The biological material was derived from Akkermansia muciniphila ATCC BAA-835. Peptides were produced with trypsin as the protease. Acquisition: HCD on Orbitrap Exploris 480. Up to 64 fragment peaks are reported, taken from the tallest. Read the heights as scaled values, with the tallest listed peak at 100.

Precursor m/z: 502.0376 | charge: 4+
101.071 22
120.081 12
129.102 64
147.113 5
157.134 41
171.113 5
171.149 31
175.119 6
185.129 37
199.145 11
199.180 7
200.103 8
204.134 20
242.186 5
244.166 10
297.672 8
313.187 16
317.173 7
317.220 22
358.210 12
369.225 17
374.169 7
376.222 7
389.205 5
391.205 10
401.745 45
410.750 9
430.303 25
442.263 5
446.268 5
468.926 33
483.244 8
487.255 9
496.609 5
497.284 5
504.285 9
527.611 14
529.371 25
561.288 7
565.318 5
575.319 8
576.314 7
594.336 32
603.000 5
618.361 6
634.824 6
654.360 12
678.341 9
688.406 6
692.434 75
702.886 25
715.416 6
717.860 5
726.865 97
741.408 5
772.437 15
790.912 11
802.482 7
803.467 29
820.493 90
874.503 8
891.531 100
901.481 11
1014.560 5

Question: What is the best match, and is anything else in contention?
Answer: VVLLKPSFGVSTPDAYRR [0.99]

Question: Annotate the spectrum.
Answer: y13(2+) 726.865 | a2 171.149 | b6-17(2+) 317.220 | y14(3+) 527.611 | imm. F 120.081 | b2 199.145 | y14(2+) 790.912 | y12(2+) 678.341 | y8(2+) 483.244 | y10(2+) 561.288 | y1 175.119 | y11(2+) 634.824 | y13-18(2+) 717.860 | y4 565.318 | y16(3+) 603.000 | y6(2+) 389.205
Probable second peptide in the scan: IAQYVLLGK/2 at m/z 502.81, with y1 147.113 | b2 185.129 | y2 204.134 | b3 313.187 | y4 430.303 | y5 529.371 | b5 575.319 | b6 688.406 | y6 692.434 | y7 820.493 | y8 891.531